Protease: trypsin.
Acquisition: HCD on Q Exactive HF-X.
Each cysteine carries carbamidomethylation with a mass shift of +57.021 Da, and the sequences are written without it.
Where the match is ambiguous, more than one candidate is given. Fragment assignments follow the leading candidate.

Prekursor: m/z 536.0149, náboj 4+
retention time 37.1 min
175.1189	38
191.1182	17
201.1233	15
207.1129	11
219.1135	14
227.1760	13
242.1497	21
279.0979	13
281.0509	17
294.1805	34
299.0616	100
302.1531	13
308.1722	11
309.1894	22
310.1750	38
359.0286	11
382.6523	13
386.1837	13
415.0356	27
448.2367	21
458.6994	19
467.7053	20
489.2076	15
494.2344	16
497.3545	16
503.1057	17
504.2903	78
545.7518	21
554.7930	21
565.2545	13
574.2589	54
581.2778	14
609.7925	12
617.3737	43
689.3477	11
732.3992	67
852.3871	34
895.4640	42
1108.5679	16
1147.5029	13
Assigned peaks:
ion	m/z
y1	175.1189
int(IS)	201.1233
int(YD)	279.0979
b3	308.1722
y5^2	309.1894
y7^2	448.2367
y4	504.2903
b11^2	545.7518
y10^2	554.7930
b12-H2O^2	565.2545
b12^2	574.2589
y5	617.3737
y6	732.3992
y7	895.4640
y10	1108.5679
b12	1147.5029
Possible peptides:
- GIHGE[+14.0157]HSE[+14.0157]SAGGVYDISNKR (confidence 30%)
Precursor neutral mass: 2140.030 Da